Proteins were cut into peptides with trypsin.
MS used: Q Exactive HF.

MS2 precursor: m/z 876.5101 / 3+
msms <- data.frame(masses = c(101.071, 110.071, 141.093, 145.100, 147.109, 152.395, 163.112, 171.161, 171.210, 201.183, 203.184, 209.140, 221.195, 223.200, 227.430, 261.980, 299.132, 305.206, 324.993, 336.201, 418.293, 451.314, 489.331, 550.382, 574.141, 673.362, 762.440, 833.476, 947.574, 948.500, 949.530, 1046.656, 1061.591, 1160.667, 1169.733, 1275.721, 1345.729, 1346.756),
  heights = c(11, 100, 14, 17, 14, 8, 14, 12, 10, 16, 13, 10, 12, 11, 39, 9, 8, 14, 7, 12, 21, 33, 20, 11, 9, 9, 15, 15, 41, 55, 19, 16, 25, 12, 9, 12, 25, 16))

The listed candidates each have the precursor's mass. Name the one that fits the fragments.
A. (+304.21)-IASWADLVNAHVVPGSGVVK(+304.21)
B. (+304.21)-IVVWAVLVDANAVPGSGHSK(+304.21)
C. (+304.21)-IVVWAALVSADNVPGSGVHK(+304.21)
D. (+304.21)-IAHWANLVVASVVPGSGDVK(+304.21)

(+304.21)-IASWADLVNAHVVPGSGVVK(+304.21), choice A.

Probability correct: 0.99
Annotated peaks:
451.314,y1 +K(+304.21)
550.382,y2 +V
947.574,y7
1046.656,y8 +V
418.293,b1 +(+304.21)-I
489.331,b2 +A
762.440,b4 +SW
833.476,b5 +A
948.500,b6 +D
1061.591,b7 +L
1160.667,b8 +V
1345.729,b10 +NA
299.132,internal PGSG
336.201,internal HVV
110.071,imm H